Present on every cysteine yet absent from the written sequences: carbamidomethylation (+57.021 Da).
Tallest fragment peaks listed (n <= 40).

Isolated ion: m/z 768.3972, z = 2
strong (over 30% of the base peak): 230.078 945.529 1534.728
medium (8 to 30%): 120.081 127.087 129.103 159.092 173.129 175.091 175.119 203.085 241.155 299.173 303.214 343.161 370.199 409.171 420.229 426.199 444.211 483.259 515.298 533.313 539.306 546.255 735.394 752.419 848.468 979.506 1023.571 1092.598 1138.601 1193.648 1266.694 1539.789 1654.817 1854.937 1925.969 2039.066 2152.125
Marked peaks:
* 420.229 = y3
* 533.313 = y4
* 735.394 = y6
* 848.468 = y7
* 945.529 = y8
* 1092.598 = y9
* 1193.648 = y10
* 230.078 = b2
* 343.161 = b3
* 444.211 = b4
* 129.103 = y1-H2O
* 426.199 = b4-H2O
* 120.081 = immonium F
Call: DNITFPIMALCIK
Certainty: 0.99
Modified residues: only the fixed ones
Elemental formula: C69H114N16O19S2
Bonds covered: 8 of 12
Taxon: Sordaria macrospora
Order taken from the database: D1-N2, M8-A9, C11-K13

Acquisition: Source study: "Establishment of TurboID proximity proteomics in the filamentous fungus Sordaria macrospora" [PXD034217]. The material is from Sordaria macrospora. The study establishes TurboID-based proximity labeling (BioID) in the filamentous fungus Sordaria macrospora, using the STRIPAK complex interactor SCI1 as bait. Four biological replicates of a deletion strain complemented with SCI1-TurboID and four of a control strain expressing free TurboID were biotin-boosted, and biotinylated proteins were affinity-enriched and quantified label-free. Recorded for this sample: material: mycelium; medium: Sordaria Westergaard's medium with 50 nM biotin and 40 mg/L arginine; time: 4 days growth; treatment: biotin boost 10 µM, 30 min; extract: biotin affinity purification (Strep-Tactin). Digestion was done with trypsin. Note that the instrument was Q Exactive HF. Note that fragments of known charge are reported as if singly charged.